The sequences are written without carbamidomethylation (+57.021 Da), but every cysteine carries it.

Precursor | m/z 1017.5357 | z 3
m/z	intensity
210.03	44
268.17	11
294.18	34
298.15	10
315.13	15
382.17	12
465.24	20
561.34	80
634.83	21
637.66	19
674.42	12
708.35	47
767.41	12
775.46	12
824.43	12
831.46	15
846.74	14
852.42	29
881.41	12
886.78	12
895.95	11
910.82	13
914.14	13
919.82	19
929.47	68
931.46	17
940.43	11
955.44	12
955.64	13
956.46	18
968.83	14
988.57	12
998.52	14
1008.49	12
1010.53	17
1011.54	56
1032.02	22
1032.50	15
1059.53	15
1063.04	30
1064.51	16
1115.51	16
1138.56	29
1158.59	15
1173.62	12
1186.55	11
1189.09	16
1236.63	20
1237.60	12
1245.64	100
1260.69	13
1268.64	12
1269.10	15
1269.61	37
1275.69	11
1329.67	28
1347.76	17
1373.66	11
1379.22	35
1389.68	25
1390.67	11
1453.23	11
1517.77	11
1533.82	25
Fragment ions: 294.18 = y2 +FK, 561.34 = y5 +PAV, 674.42 = y6 +L, 775.46 = y7 +T, 988.57 = y9 +NV, 1347.76 = y13, 1533.82 = y15 +GE, 767.41 = y15(2+), 831.46 = y16(2+) +K, 1275.69 = y24(2+), 824.43 = b7, 1010.53 = b9 +SV, 1173.62 = b10 +Y, 1389.68 = b12 +SE, 1517.77 = b13 +K, 852.42 = b15(2+) +GE, 895.95 = b16(2+) +S, 1032.02 = b19(2+) +SGK, 1138.56 = b21(2+) +NV, 1189.09 = b22(2+) +T, 1245.64 = b23(2+) +L, 1329.67 = b25(2+) +PA, 1379.22 = b26(2+) +V, 1236.63 = b23-H2O(2+), 1011.54 = parent-H2O(3+), 268.17 = internal-PAV
Best candidate: [+42.0106]-ACARPLISVYSEKGESSGKNVTLPAVFK
Posterior probability: 0.99
Next best: none
Chemical formula: C135H220N36O42S
Precursor error: -1.8 ppm
Matched intensity: 49%
Bond coverage: 14 of 27
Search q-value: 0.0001
Protein's organism: Homo sapiens
Stretches of unproven order: A1-R4, P5-I7, S8-V9, S11-E12, G14-E15, S17-K19, N20-V21, P24-A25, F27-K28

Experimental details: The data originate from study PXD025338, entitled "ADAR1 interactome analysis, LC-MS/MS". Sample origin: Homo sapiens. The study examines how the E3 ubiquitin ligase SMURF2 regulates the RNA editing enzyme ADAR1p110 and its protein-protein interactions. Tagged ADAR1p110 or MYC-tagged proteins were immunoprecipitated from transduced HEK-293T cells and the co-purified proteins were identified by LC-MS/MS. Recorded for this sample: strain: HEK-293T; material: cells. The protease used was trypsin. Acquired on Q Exactive with HCD.